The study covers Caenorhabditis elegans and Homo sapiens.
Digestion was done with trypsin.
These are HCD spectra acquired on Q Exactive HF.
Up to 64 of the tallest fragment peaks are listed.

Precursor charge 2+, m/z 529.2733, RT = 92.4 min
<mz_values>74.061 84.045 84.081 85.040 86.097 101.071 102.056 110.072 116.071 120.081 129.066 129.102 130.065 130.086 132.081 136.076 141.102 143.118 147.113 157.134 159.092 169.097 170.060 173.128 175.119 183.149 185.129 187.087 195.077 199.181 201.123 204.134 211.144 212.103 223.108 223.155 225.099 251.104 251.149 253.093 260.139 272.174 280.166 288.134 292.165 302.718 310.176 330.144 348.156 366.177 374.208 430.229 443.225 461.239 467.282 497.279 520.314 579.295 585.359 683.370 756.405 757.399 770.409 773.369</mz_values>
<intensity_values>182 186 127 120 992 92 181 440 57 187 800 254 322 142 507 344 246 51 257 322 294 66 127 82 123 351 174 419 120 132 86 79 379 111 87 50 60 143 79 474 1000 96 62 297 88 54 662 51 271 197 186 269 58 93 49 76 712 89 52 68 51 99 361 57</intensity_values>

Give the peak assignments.
74.06 is a(1)+, 84.08 is Imm-K-NH3, 86.10 is Imm-L/I, 129.10 is y(1)-H2O+, 130.09 is y(1)-NH3+, 136.08 is Imm-Y, 147.11 is y(1)+, 159.09 is Imm-W, 260.14 is a(2)+, 288.13 is b(2)+, 292.17 is y(2)-H2O+, 310.18 is y(2)+, 330.14 is int. SYP-H2O, 348.16 is int. SYP, 374.21 is int. YPI, 461.24 is int. SYPI, 520.31 is y(4)+, 683.37 is y(5)+, 770.41 is y(6)+

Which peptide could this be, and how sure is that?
{"TWSYPIYK": 0.99}

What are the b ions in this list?
b2.